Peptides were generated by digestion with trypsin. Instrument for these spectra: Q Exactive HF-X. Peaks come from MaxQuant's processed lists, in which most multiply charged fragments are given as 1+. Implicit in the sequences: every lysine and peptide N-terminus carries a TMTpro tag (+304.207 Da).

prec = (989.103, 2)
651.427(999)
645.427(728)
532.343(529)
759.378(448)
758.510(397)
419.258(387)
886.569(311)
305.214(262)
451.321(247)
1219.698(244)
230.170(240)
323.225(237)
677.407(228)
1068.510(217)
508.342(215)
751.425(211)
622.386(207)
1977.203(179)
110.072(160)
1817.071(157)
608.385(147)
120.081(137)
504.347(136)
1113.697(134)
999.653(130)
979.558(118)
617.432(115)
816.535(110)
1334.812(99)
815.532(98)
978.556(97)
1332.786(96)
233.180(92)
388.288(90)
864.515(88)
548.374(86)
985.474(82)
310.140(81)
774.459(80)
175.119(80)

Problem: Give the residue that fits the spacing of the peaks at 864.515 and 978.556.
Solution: The spacing comes out at 114.041. That corresponds to asparagine (N), residue mass 114.043.

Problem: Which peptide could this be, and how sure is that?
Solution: NLLIGAINIENGK
P(correct): 0.99

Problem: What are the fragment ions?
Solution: b3 = 645.427; b2 = 532.343; b4 = 758.510; b1 = 419.258; b6 = 886.569; whole tag = 305.214; y1 = 451.321; y9 = 1219.698; y2 = 508.342; y4 = 751.425; y3 = 622.386; parent = 1977.203; a2 = 504.347; b8 = 1113.697; b7 = 999.653; y6 isotope = 979.558; a3 = 617.432; b5 = 815.532; y6 = 978.556; y10 = 1332.786; y5 = 864.515